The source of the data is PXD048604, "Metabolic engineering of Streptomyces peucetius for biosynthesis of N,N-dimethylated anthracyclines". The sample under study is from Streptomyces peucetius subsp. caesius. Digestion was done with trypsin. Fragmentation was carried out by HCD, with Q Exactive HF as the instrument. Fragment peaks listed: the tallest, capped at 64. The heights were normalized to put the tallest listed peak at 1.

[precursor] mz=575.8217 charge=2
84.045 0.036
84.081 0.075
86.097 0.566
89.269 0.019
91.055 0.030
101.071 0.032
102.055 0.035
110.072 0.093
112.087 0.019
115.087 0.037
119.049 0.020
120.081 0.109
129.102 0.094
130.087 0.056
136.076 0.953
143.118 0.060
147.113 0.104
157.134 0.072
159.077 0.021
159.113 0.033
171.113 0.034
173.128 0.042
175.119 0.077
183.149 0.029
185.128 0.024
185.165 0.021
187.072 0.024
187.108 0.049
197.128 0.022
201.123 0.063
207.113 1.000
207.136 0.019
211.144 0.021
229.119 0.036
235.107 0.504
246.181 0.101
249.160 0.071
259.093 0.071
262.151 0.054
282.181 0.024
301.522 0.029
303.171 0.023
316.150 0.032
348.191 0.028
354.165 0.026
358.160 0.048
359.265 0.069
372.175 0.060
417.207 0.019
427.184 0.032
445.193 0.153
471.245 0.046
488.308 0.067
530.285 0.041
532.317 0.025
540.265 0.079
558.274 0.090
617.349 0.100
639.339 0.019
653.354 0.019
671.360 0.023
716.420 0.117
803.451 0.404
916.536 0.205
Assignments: 84.045 -> immonium E-H2O, 84.081 -> immonium K-NH3, 86.097 -> immonium L/I, 102.055 -> immonium E, 129.102 -> y1-H2O, 130.087 -> y1-NH3, 136.076 -> immonium Y, 147.113 -> y1, 159.113 -> int. SV-CO, 173.128 -> int. LS-CO, 187.108 -> int. SV, 201.123 -> int. LS, 207.113 -> a2, 229.119 -> int. VE, 235.107 -> b2, 246.181 -> y2, 259.093 -> int. EE, 316.150 -> int. SVE, 348.191 -> b3, 354.165 -> int. EEI-H2O, 358.160 -> int. VEE, 359.265 -> y3, 372.175 -> int. EEI, 445.193 -> int. SVEE, 471.245 -> int. VEEI, 488.308 -> y4, 617.349 -> y5, 716.420 -> y6, 803.451 -> y7, 916.536 -> y8
First choice: AYLSVEEIVK (prob. 99%)
Modified residues: none
Elemental formula: C53H87N11O17
Calculated monoisotopic mass: 1149.6281 Da
Mass error: +0.6 ppm
Bond coverage: 8 of 9
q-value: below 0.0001
Protein: Pyruvate carboxylase (OGH68_01335, A0ABY6HZW2)
Position in protein: 60-69
Measured neutral mass: 1149.629 Da
Order taken from the database: A1-Y2